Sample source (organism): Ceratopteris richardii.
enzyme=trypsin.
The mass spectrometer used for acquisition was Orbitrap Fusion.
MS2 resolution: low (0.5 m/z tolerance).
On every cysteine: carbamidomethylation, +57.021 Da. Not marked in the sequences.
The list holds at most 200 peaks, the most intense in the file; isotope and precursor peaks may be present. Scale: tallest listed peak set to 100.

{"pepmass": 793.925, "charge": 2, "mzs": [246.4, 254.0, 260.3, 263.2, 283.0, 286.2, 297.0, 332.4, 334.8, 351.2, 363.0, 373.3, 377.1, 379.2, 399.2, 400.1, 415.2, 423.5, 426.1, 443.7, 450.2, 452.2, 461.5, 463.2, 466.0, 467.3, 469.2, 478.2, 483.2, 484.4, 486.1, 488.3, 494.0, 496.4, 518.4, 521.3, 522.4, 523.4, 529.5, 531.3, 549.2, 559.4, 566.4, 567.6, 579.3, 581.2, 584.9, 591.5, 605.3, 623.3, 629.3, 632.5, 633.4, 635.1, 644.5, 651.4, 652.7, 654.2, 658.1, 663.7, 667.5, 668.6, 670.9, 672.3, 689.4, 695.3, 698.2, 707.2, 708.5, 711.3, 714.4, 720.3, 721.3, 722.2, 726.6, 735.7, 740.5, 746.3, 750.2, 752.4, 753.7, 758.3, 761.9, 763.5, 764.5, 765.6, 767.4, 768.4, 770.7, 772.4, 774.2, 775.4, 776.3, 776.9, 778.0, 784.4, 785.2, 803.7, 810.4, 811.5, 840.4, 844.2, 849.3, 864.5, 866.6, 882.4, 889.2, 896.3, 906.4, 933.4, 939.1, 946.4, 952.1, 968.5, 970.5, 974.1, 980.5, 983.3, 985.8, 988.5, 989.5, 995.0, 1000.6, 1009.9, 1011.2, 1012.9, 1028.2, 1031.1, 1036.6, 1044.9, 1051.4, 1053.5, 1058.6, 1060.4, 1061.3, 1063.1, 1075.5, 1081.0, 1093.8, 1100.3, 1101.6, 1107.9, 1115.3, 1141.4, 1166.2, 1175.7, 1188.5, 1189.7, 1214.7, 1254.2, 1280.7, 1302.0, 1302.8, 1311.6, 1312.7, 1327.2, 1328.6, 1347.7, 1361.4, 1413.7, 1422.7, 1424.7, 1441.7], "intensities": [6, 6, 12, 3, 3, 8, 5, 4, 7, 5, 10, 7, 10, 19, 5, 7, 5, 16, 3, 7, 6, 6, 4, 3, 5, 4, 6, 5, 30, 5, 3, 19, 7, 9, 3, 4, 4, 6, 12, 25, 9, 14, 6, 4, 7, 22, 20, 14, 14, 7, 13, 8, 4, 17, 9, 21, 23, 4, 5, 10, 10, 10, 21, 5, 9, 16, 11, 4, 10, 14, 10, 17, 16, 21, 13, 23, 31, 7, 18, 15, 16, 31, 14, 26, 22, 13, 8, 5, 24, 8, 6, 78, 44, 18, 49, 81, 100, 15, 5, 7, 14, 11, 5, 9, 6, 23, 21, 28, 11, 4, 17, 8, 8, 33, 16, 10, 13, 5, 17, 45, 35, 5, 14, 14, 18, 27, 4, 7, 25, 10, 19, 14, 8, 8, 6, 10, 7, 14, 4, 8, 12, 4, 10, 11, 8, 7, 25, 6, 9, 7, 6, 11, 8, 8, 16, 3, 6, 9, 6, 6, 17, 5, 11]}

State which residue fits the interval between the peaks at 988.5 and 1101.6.
Observed difference: 113.1. Matching residue: leucine or isoleucine (L/I). Residue mass: 113.1.

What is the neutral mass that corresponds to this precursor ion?
1585.835 Da; that is (m/z − 1.00728) times 2.

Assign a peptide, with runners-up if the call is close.
1. DGILSIWNEADIIK (99%)

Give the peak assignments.
260.3 [y2]; 286.2 [b3]; 373.3 [y3]; 399.2 [b4]; 488.3 [y4]; 559.4 [y5]; 581.2 [b6-H2O]; 651.4 [y11^2]; 767.4 [b7-H2O]; 768.4 [b7-H2O 13C]; 882.4 [b8-NH3]; 988.5 [y8]; 989.5 [y8 13C]; 1101.6 [y9]; 1188.5 [y10]; 1189.7 [y10 13C]; 1214.7 [b11]; 1422.7 [b13-H2O]

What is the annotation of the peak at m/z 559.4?
m/z 559.4 is identified as y5, representing the last 5 residues (ADIIK), charge 1+.

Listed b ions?
b3, b4 and b11.

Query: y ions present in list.
y2, y3, y4, y5, y8, y9, y10 and y11.